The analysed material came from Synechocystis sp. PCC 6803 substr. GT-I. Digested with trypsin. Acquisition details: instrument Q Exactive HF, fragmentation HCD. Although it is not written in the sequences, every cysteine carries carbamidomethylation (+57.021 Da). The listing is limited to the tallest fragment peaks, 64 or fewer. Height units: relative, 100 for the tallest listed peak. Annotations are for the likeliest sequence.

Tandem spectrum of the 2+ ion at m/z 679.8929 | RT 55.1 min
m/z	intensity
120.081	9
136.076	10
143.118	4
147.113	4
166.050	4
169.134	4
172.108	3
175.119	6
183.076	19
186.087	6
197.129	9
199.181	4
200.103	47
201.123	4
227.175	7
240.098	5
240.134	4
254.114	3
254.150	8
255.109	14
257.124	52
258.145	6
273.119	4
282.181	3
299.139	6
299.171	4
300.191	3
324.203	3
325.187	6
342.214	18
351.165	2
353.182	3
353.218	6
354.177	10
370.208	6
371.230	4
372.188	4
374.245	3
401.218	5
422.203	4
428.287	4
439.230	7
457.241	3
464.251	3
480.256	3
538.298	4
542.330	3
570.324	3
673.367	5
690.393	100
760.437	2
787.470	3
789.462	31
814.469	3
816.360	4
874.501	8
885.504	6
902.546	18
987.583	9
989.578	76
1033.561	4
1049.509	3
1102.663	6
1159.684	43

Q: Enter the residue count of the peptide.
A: Its length is 13 residues.

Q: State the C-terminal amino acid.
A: Arginine (R).

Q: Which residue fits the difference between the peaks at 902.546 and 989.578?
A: The interval measures 87.032 and matches serine (S), residue mass 87.032.

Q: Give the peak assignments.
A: y1 175.119; y4 480.256; y6 690.393; y7 789.462; y8 902.546; y9 989.578; y10 1102.663; y11 1159.684; b2 200.103; b3 257.124; b4 370.208; b5 457.241; b6 570.324; y6-NH3 673.367; b2-NH3 183.076; b3-NH3 240.098; b4-NH3 353.182; b5-H2O 439.230; a2 172.108; a4 342.214; a6 542.330; internal-VP-CO 169.134; internal-QG 186.087; internal-VP 197.129; internal-IS 201.123; internal-GIS-H2O 240.134; internal-GIS 258.145; internal-SLV-H2O 282.181; internal-QGI 299.171; internal-SLV 300.191; internal-GISL 371.230; immonium F 120.081

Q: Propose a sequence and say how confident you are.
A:
1) AQGISLVPISAFR	99%
Probably co-isolated: ILFVAAEVSPLAK, charge 2, m/z 679.41; its peaks: y1 147.113; b2 227.175; b3 374.245; y4 428.287; y8 814.469; y9 885.504